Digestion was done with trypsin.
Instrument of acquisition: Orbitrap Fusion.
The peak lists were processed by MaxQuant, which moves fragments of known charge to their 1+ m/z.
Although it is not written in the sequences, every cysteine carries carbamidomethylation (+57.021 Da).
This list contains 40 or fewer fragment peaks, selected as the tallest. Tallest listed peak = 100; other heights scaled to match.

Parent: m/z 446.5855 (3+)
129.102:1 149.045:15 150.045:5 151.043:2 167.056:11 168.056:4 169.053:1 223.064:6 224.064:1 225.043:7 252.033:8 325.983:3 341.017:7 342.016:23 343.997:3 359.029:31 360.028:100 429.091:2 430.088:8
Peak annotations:
129.102	y1-H2O
Suggested sequence: IQALHDVSVEVK (confidence 0.60)
Observed mass: 1336.735 Da